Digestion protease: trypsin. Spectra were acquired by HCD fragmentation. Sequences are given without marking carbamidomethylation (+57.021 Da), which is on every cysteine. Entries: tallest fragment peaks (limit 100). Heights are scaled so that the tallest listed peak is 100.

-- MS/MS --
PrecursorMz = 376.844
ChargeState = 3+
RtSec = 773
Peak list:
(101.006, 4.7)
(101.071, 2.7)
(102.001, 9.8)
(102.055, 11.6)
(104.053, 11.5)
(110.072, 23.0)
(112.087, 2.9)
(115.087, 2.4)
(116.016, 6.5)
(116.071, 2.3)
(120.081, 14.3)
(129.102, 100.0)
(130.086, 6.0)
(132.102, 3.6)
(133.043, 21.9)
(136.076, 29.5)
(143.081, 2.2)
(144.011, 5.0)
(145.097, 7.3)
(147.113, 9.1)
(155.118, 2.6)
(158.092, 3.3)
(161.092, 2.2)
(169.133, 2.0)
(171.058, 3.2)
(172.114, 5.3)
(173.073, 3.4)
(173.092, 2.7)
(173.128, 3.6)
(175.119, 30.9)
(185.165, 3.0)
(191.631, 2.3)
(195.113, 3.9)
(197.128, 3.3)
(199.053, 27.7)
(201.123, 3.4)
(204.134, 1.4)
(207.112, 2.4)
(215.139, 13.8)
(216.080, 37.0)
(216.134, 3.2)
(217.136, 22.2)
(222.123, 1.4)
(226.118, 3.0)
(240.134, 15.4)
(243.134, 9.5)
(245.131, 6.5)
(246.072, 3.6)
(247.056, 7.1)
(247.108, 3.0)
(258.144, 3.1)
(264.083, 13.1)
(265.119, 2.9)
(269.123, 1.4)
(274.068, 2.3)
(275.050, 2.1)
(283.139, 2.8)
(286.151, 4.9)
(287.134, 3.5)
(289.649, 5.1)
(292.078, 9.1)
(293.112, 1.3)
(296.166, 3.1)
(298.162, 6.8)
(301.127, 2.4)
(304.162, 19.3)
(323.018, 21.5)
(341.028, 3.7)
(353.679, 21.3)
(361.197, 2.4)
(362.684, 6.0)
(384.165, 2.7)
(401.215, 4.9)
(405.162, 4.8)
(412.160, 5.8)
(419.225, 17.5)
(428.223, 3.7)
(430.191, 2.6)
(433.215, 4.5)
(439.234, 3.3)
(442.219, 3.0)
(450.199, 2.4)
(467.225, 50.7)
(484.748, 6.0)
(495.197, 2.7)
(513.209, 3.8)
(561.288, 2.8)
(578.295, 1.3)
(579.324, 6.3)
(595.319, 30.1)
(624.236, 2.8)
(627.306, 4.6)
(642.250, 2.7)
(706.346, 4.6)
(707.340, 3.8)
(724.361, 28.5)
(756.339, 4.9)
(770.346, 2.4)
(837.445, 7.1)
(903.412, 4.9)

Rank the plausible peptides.
CMLEKYER
Confidence in the match: confident, 99%

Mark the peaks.
102.055 imm E, 104.053 imm M, 112.087 imm R-NH3, 133.043 a_1, 136.076 imm Y, 158.092 y_1-NH3, 175.119 y_1, 264.083 a_2, 274.068 b_2-H2O, 286.151 y_2-H2O, 287.134 y_2-NH3, 289.649 y_4-NH3++, 292.078 b_2, 298.162 y_4++, 304.162 y_2, 353.679 y_5-H2O++, 362.684 y_5++, 405.162 b_3, 419.225 y_6++, 450.199 y_3-NH3, 467.225 y_3, 484.748 y_7++, 578.295 y_4-NH3, 595.319 y_4, 706.346 y_5-H2O, 707.340 y_5-NH3, 724.361 y_5, 837.445 y_6

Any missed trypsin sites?
1 left uncut: after K5.

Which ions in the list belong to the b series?
b2 and b3.